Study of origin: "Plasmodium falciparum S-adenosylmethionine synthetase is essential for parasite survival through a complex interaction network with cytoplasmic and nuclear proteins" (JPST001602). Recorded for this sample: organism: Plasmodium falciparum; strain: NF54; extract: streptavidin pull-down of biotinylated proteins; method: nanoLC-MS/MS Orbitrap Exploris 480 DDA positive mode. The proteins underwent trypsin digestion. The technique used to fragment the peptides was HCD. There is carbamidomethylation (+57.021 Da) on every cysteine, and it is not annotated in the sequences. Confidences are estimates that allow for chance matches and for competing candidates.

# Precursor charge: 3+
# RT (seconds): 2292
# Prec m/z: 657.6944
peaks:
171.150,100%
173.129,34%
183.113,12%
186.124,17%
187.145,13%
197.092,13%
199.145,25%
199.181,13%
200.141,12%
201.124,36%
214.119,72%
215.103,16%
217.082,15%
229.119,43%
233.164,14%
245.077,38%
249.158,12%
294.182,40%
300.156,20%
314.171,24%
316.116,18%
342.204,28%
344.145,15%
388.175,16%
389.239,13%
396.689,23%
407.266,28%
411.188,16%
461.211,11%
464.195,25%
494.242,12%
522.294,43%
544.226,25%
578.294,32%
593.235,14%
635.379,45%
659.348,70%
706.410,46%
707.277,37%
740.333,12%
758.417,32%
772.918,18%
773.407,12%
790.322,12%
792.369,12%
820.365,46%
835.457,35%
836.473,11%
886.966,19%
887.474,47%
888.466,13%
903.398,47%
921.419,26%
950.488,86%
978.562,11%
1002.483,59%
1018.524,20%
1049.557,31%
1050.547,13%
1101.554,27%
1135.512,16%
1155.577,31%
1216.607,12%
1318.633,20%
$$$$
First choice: VVDLLIYHMDNVGIIEK - 99%
Modifications: none | Calculated mass: 1970.0547 Da | Precursor error: +3.4 ppm | Matched intensity: 20% | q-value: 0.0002 | Precursor neutral mass: 1970.061 Da | Specificity: one end was not made by the enzyme | Order not shown by the fragments: D10-I14, I15-K17
Annotated peaks:
* 389.239 = y3
* 887.474 = y8
* 1018.524 = y9
* 1155.577 = y10
* 578.294 = y10²⁺
* 1318.633 = y11
* 772.918 = y13²⁺
* 886.966 = y15²⁺
* 199.145 = b2
* 314.171 = b3
* 171.150 = a2